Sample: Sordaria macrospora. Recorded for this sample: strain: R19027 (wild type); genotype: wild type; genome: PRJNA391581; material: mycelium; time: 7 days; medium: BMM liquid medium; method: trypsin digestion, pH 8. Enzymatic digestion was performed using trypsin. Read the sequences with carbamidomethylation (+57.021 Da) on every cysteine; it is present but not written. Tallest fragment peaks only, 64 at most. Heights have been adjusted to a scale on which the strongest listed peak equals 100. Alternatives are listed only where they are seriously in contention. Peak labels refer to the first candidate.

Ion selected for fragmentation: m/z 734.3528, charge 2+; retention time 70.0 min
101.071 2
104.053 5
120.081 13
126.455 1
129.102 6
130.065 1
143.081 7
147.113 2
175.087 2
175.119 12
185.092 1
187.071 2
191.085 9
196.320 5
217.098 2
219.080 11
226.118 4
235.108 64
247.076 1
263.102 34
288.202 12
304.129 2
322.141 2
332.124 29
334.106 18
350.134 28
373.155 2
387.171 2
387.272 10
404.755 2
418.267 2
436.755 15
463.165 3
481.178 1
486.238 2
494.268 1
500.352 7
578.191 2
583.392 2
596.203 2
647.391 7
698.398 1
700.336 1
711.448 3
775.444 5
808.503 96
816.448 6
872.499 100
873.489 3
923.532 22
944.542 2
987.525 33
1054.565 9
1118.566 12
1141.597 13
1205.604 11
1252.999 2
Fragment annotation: 175.119: y1 | 288.202: y2 | 387.272: y3 | 500.352: y4 | 647.391: y5 | 775.444: y6 | 872.499: y7 | 436.755: y7^2 | 987.525: y8 | 494.268: y8^2 | 1118.566: y9 | 1205.604: y10 | 263.102: b2 | 350.134: b3 | 481.178: b4 | 596.203: b5 | 583.392: y5-64 | 711.448: y6-64 | 808.503: y7-64 | 404.755: y7-64^2 | 923.532: y8-64 | 1054.565: y9-64 | 1141.597: y10-64 | 332.124: b3-18 | 463.165: b4-18 | 578.191: b5-18 | 235.108: a2 | 322.141: a3 | 191.085: internal-SM-28 | 219.080: internal-SM | 226.118: internal-PQ | 247.076: internal-MD | 334.106: internal-SMD | 373.155: internal-PQM[+15.9949] | 486.238: internal-PQM[+15.9949]I | 101.071: Imm-Q | 104.053: Imm-M | 120.081: Imm-F
Shortlist:
#1 DFSMDPQM[+15.9949]IVIR: 0.99
Mods: oxidation on M8 | Molecular formula: C63H102N16O20S2 | Calculated monoisotopic mass: 1466.6898 Da | Mass error: +0.9 ppm | Matched intensity: 92% | Bond coverage: 10 of 11 | From protein: Eukaryotic translation initiation factor 2 subunit gamma (SMACR_00630, A0A8S8ZV65) | Location: 291-302 | Precursor neutral mass: 1466.691 Da | Residues whose order the peaks leave open: D1-F2